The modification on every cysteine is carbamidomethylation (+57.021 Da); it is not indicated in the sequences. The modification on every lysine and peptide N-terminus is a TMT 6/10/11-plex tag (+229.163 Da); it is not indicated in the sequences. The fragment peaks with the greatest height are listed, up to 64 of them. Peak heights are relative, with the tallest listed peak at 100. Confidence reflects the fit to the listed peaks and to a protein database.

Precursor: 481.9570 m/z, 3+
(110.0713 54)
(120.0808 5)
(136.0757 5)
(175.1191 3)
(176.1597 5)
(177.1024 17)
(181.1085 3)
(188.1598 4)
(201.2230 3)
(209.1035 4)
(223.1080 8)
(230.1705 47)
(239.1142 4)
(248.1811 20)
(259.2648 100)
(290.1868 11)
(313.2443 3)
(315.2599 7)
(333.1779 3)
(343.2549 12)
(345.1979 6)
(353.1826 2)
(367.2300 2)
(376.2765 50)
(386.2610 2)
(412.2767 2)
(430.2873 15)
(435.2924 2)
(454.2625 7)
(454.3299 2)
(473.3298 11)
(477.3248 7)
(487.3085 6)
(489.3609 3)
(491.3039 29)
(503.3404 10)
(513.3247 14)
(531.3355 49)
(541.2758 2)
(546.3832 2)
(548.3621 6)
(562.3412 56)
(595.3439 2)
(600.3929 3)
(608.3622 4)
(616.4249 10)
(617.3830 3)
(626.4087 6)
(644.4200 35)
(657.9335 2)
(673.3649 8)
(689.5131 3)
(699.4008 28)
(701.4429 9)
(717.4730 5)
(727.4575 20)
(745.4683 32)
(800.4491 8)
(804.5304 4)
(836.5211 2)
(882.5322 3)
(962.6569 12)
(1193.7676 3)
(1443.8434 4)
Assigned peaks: 110.0713 -> immonium H, 181.1085 -> int(HA-CO), 209.1035 -> int(HA), 230.1705 -> cleaved tag, 239.1142 -> int(TH), 315.2599 -> a1, 343.2549 -> b1, 376.2765 -> y1, 412.2767 -> b2-H2O, 430.2873 -> b2, 491.3039 -> y2, 503.3404 -> a3, 513.3247 -> b3-H2O, 531.3355 -> b3, 562.3412 -> y3, 616.4249 -> a4, 626.4087 -> b4-H2O, 644.4200 -> b4, 699.4008 -> y4, 717.4730 -> a5, 727.4575 -> b5-H2O, 745.4683 -> b5, 800.4491 -> y5, 882.5322 -> b6
Best candidate: LSTITHADK
Confidence: 0.99
Runners-up: n/a
Mods: only the fixed ones
Theoretical neutral mass: 1442.8499 Da
Bonds covered: 8 of 8
Protein: Putative multidrug export ATP-binding/permease protein YgaD (ygaD, P71082)
Protein positions: 537-545
Observed mass: 1442.849 Da
Order taken from the database: none

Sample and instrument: Origin (species): Bacillus subtilis PY79. Sample conditions: strain: PY79; material: mature spores; extract: high pH reversed-phase peptide fraction; fraction: 5. Enzyme: trypsin. The peptides were measured on Orbitrap Fusion.